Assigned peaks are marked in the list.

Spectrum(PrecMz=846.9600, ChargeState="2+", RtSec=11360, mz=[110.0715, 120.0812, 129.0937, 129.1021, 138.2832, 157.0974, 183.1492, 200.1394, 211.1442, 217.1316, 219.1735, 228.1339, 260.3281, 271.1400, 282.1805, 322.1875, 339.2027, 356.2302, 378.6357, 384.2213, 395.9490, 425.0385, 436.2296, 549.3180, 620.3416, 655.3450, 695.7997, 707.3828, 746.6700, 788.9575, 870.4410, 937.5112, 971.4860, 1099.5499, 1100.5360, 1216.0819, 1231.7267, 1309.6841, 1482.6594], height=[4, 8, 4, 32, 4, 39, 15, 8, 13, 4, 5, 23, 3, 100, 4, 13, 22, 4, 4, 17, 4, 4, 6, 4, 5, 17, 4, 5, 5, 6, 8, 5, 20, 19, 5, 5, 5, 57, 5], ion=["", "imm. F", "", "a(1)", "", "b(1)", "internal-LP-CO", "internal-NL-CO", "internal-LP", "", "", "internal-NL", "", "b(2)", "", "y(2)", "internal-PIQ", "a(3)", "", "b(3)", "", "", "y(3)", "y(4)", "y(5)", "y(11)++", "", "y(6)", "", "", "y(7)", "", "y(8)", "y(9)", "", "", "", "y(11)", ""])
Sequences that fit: {"[Carbamyl]-INLPIQTYSALNFR": "secure"}
Modifications: carbamylation on the N-terminus | Chemical formula: C77H121N21O22 | Intensity explained: 85% | Residues the ladder does not order: P4-I5, F13-R14

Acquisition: The sample analysed here came from Homo sapiens. Conditions of this sample: material: prostate tissue, formalin-fixed paraffin-embedded; method: Super-SILAC spike-in standard, SAX fractionation, Q Exactive; extract: whole cell protein extract, FASP digest. Enzyme: trypsin. These are HCD spectra.